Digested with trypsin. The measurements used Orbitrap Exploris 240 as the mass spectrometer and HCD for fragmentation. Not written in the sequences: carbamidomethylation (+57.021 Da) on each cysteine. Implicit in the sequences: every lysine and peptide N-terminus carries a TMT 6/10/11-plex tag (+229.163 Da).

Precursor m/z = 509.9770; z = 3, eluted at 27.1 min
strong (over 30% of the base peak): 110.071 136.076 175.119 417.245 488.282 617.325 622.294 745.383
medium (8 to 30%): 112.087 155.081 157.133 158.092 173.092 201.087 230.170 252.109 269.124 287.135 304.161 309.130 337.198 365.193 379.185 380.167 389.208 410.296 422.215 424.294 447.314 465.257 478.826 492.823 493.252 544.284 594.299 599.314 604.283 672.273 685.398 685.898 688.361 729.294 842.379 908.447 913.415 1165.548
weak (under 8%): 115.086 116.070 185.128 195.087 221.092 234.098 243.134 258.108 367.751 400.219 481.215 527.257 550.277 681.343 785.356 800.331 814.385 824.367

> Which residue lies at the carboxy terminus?
Arginine, i.e. R.

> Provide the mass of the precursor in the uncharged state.
It comes to 1526.909 Da, via (m/z − 1.00728) × 3.

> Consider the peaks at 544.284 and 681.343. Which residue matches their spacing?
The residue matching the gap of 137.059 is histidine (H), residue mass 137.059.

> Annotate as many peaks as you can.
imm H = 110.071; imm R-NH3 = 112.087; y1-NH3 = 158.092; y1 = 175.119; intact tag = 230.170; b2^2 = 367.751; b3^2 = 424.294; b4^2 = 492.823; y5-NH3 = 527.257; y5 = 544.284; y6 = 681.343

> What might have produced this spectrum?
KFLHPGSQR
Estimated probability: 99%
Also possible: nothing close

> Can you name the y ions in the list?
y1, y5 and y6.

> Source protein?
Glutathione S-transferase A2 (Gsta2, P10648), residues 196 to 204 (not unique: other genes encoding it, 1).

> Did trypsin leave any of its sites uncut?
1, after K1.